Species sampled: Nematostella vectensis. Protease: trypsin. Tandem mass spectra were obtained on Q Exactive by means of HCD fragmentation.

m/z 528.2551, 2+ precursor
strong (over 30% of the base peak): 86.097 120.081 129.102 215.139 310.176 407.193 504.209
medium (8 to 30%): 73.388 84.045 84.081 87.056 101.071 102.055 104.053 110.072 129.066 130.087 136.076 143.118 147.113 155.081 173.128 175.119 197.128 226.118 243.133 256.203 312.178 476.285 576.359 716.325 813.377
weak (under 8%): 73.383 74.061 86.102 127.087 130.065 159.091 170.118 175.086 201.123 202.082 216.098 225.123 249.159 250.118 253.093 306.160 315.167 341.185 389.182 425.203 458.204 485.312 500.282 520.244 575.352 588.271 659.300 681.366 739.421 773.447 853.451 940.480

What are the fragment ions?
mz,ion
84.045,imm. E-H2O
84.081,imm. K-NH3
86.097,imm. L/I
101.071,internal GA-CO
102.055,a1
127.087,internal PG-CO
129.066,internal GA
129.102,y1-H2O
130.087,y1-NH3
136.076,imm. Y
147.113,y1
155.081,internal PG
215.139,a2
225.123,b2-H2O
226.118,internal PGA
243.133,b2
310.176,y2
389.182,internal PGAY
407.193,y7++
425.203,y3
504.209,internal PGAYD
588.271,y4
659.300,y5
716.325,y6
813.377,y7

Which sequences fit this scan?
{"EIPGAYDYK": 0.99}

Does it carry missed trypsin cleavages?
No.

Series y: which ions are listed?
y1, y2, y3, y4, y5, y6 and y7.

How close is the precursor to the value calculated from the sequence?
m/z calculated: 528.2558. Resulting error: -1.4 ppm.

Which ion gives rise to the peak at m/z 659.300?
Peak m/z 659.300 -> y5: the last 5 residues (AYDYK), charge 1+.